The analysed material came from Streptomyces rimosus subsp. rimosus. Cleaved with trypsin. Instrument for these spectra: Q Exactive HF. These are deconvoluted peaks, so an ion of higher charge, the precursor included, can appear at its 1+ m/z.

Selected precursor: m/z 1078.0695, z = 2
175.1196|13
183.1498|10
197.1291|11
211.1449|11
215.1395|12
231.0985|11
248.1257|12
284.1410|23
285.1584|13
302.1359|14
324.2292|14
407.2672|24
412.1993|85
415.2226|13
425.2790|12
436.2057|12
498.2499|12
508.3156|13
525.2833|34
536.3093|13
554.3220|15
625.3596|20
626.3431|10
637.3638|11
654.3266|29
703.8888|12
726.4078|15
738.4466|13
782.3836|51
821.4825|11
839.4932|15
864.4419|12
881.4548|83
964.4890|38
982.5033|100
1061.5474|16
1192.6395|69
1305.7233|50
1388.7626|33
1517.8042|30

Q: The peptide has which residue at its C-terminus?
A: A (alanine).

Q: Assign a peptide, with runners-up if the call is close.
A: PWQIEQVTPILTEALTSTGA
Estimated probability: 0.99

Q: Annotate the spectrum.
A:
y3 +TGA 248.1257
y5 +TS 436.2057
b2 +PW 284.1410
b3 +Q 412.1993
b4 +I 525.2833
b5 +E 654.3266
b6 +Q 782.3836
b7 +V 881.4548
b8 +T 982.5033
b10 +PI 1192.6395
b11 +L 1305.7233
b8-18 964.4890
b9-18 1061.5474
b12-18 1388.7626
b13-18 1517.8042
internal PI-28 183.1498
internal LT-18 197.1291
internal PI 211.1449
internal LT 215.1395
internal TE 231.0985
internal TEA 302.1359
internal PIL 324.2292
internal LTEA 415.2226
internal TPIL 425.2790
internal PILTE 554.3220
internal PILTEA 625.3596

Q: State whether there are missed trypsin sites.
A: Count: 0.

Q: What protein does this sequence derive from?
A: Ribonuclease D (rnd, A0ABY3YY43), residues 405 to 424.

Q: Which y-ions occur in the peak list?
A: y3 and y5.